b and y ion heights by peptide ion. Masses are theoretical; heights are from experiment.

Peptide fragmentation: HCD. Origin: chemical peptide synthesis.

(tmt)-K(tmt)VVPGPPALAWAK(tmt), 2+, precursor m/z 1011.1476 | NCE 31
* pic 376.276 / 28 <y1>
* pic 447.313 / 21 <y2>
* pic 587.428 / 27 <b1>
* pic 633.392 / 22 <y3>
* pic 659.437 / 5 <b9^2+>
* pic 668.403 / 5 <y11^2+>
* pic 686.497 / 40 <b2>
* pic 694.955 / 11 <b10^2+>
* pic 704.429 / 12 <y4>
* pic 785.565 / 95 <b3>
* pic 817.513 / 5 <y5>
* pic 939.639 / 7 <b5>
* pic 1082.656 / 15 <y8>
* pic 1236.730 / 100 <y10>
* pic 1317.866 / 5 <b9>
* pic 1335.799 / 20 <y11>
* pic 1388.903 / 9 <b10>
* pic 1434.867 / 10 <y12>
* pic 1574.982 / 8 <b11>

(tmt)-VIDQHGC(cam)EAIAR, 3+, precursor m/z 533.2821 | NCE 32
* pic 175.119 / 12 <y1>
* pic 246.156 / 5 <y2>
* pic 329.239 / 8 <b1>
* pic 359.240 / 4 <y3>
* pic 411.737 / 18 <b5^2+>
* pic 430.277 / 13 <y4>
* pic 440.248 / 15 <b6^2+>
* pic 442.323 / 6 <b2>
* pic 457.219 / 29 <y8^2+>
* pic 520.263 / 7 <b7^2+>
* pic 521.248 / 14 <y9^2+>
* pic 557.350 / 100 <b3>
* pic 559.320 / 14 <y5>
* pic 578.762 / 1 <y10^2+>
* pic 584.785 / 11 <b8^2+>
* pic 620.303 / 14 <b9^2+>
* pic 635.304 / 4 <y11^2+>
* pic 676.845 / 4 <b10^2+>
* pic 685.408 / 58 <b4>
* pic 712.364 / 3 <b11^2+>
* pic 719.350 / 22 <y6>
* pic 776.372 / 94 <y7>
* pic 822.467 / 2 <b5>
* pic 913.431 / 6 <y8>

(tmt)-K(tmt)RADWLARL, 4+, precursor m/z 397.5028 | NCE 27
* pic 132.102 / 3 <y1>
* pic 248.515 / 1 <b2^3+>
* pic 310.536 / 100 <b4^3+>
* pic 359.240 / 9 <y3>
* pic 372.562 / 2 <b5^3+>
* pic 410.257 / 2 <b6^3+>
* pic 433.936 / 2 <b7^3+>
* pic 472.324 / 4 <y4>
* pic 658.404 / 17 <y5>

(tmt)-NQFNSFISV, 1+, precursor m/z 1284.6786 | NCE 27
* pic 344.213 / 12 <b1>
* pic 472.272 / 24 <b2>
* pic 619.340 / 28 <b3>
* pic 733.383 / 32 <b4>
* pic 820.415 / 36 <b5>
* pic 941.473 / 2 <y8>
* pic 967.484 / 77 <b6>
* pic 1080.568 / 100 <b7>
* pic 1167.600 / 38 <b8>

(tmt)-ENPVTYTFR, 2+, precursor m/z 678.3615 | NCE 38
* pic 175.119 / 100 <y1>
* pic 322.187 / 17 <y2>
* pic 359.213 / 81 <b1>
* pic 423.235 / 12 <y3>
* pic 442.237 / 1 <y7^2+>
* pic 473.256 / 100 <b2>
* pic 570.308 / 15 <b3>
* pic 586.298 / 10 <y4>
* pic 669.377 / 46 <b4>
* pic 687.346 / 13 <y5>
* pic 770.425 / 32 <b5>
* pic 786.414 / 4 <y6>
* pic 883.467 / 39 <y7>
* pic 933.488 / 11 <b6>
* pic 997.510 / 28 <y8>
* pic 1034.536 / 8 <b7>
* pic 1181.604 / 6 <b8>

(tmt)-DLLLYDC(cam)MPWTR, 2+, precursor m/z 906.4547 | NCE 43
* pic 175.119 / 29 <y1>
* pic 276.167 / 7 <y2>
* pic 345.197 / 100 <b1>
* pic 458.281 / 55 <b2>
* pic 462.246 / 2 <y3>
* pic 559.299 / 14 <y4>
* pic 571.365 / 57 <b3>
* pic 684.449 / 31 <b4>
* pic 690.339 / 4 <y5>
* pic 847.513 / 6 <b5>
* pic 850.370 / 22 <y6>
* pic 962.540 / 20 <b6>
* pic 965.397 / 2 <y7>
* pic 1122.570 / 5 <b7>
* pic 1128.460 / 3 <y8>
* pic 1241.544 / 2 <y9>
* pic 1354.628 / 2 <y10>
* pic 1467.712 / 3 <y11>

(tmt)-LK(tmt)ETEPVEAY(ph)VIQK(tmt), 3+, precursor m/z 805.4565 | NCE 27
* pic 343.254 / 10 <b1>
* pic 350.760 / 8 <b2^2+>
* pic 376.276 / 54 <y1>
* pic 415.281 / 11 <b3^2+>
* pic 465.805 / 10 <b4^2+>
* pic 504.334 / 60 <y2>
* pic 515.780 / 8 <y6^2+>
* pic 530.326 / 100 <b5^2+>
* pic 578.853 / 13 <b6^2+>
* pic 580.302 / 8 <y7^2+>
* pic 617.418 / 51 <y3>
* pic 628.387 / 69 <b7^2+>
* pic 678.362 / 31 <y9^2+>
* pic 692.908 / 76 <b8^2+>
* pic 716.487 / 27 <y4>
* pic 728.427 / 44 <b9^2+>
* pic 849.941 / 60 <b10^2+>
* pic 899.476 / 62 <b11^2+>
* pic 956.018 / 41 <b12^2+>
* pic 959.516 / 20 <y5>
* pic 1020.047 / 22 <b13^2+>
* pic 1030.554 / 27 <y6>
* pic 1059.645 / 21 <b5>
* pic 1355.717 / 20 <y9>

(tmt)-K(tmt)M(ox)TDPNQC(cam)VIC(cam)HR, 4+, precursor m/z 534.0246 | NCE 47
* pic 175.119 / 44 <y1>
* pic 293.150 / 2 <y4^2+>
* pic 294.218 / 18 <b1^2+>
* pic 312.178 / 16 <y2>
* pic 367.735 / 12 <b2^2+>
* pic 418.259 / 10 <b3^2+>
* pic 472.209 / 36 <y3>
* pic 475.773 / 100 <b4^2+>
* pic 524.299 / 6 <b5^2+>
* pic 581.321 / 14 <b6^2+>
* pic 585.293 / 42 <y4>
* pic 587.428 / 4 <b1>
* pic 645.350 / 2 <b7^2+>
* pic 684.361 / 20 <y5>
* pic 844.392 / 8 <y6>

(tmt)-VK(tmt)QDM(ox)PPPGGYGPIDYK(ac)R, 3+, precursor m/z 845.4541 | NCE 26
* pic 175.119 / 7 <y1>
* pic 329.239 / 4 <b1>
* pic 343.752 / 1 <b2^2+>
* pic 345.224 / 1 <y2>
* pic 407.781 / 3 <b3^2+>
* pic 417.229 / 1 <y6^2+>
* pic 445.740 / 1 <y7^2+>
* pic 465.295 / 100 <b4^2+>
* pic 508.288 / 24 <y3>
* pic 538.812 / 58 <b5^2+>
* pic 587.339 / 30 <b6^2+>
* pic 623.315 / 2 <y4>
* pic 632.820 / 4 <y11^2+>
* pic 635.865 / 8 <b7^2+>
* pic 681.346 / 14 <y12^2+>
* pic 684.391 / 1 <b8^2+>
* pic 712.902 / 3 <b9^2+>
* pic 729.872 / 48 <y13^2+>
* pic 741.413 / 5 <b10^2+>
* pic 822.945 / 6 <b11^2+>
* pic 833.452 / 3 <y6>
* pic 851.455 / 3 <b12^2+>
* pic 890.473 / 7 <y7>
* pic 929.582 / 9 <b4>
* pic 956.524 / 1 <b14^2+>
* pic 1014.037 / 6 <b15^2+>
* pic 1053.536 / 2 <y8>
* pic 1076.617 / 17 <b5>
* pic 1110.558 / 3 <y9>
* pic 1167.579 / 3 <y10>
* pic 1264.632 / 9 <y11>
* pic 1361.685 / 7 <y12>
* pic 1458.738 / 5 <y13>
* pic 1605.773 / 3 <y14>

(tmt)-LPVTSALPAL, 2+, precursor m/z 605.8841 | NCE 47
* pic 132.102 / 4 <y1>
* pic 203.139 / 11 <y2>
* pic 300.192 / 24 <y3>
* pic 343.254 / 100 <b1>
* pic 440.307 / 8 <b2>
* pic 539.375 / 19 <b3>
* pic 640.423 / 18 <b4>
* pic 727.455 / 27 <b5>
* pic 798.492 / 12 <b6>
* pic 911.576 / 1 <b7>